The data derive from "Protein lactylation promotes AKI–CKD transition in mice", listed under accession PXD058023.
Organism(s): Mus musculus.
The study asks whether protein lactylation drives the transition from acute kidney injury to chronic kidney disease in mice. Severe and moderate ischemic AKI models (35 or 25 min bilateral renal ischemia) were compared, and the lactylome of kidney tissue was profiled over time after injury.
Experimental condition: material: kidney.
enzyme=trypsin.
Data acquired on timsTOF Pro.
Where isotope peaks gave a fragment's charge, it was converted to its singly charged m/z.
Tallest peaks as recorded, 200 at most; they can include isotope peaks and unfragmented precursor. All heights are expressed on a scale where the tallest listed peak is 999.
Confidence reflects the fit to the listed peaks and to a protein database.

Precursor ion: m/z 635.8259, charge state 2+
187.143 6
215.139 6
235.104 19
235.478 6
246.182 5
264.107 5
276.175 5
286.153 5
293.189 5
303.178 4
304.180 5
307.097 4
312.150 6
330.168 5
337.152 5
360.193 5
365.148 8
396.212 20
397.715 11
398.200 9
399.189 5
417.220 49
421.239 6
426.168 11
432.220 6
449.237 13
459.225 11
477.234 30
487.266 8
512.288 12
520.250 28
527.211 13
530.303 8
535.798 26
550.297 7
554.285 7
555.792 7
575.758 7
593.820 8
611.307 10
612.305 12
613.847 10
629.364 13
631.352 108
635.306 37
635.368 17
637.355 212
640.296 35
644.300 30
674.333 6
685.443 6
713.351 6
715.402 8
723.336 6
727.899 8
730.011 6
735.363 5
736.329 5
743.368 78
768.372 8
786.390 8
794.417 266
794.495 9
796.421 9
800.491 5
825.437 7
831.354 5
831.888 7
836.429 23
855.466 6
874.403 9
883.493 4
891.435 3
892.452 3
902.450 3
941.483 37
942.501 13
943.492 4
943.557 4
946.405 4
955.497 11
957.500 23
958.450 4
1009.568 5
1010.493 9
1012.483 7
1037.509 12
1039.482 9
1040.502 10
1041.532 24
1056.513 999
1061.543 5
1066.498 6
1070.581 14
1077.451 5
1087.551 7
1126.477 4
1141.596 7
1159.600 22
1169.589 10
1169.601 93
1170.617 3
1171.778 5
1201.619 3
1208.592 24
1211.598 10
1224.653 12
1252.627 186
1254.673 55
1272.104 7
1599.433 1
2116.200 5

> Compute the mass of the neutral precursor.
The expression (m/z − 1.00728) × 2 evaluates to 1269.637 Da.

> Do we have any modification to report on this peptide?
Yes, list hydroxyisobutyrylation on K6.

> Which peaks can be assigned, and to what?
{"187.14": "a2", "215.14": "b2", "286.15": "y2-NH3", "303.18": "y2", "330.17": "b3", "397.72": "y5++", "417.22": "y3", "426.17": "DFY internal", "449.24": "a4", "459.23": "b4-H2O", "477.23": "b4", "520.25": "y7-NH3++", "612.31": "a5", "631.35": "y4", "640.30": "b5", "794.42": "y5", "941.48": "y6", "1039.48": "y7-NH3", "1056.51": "y7", "1169.59": "y8"}

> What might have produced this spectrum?
TIDFYK[+86.0368]NQR
Confidence in the match: highly likely

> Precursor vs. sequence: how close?
That is an error of +1.5 ppm, since the calculated m/z is 635.8250.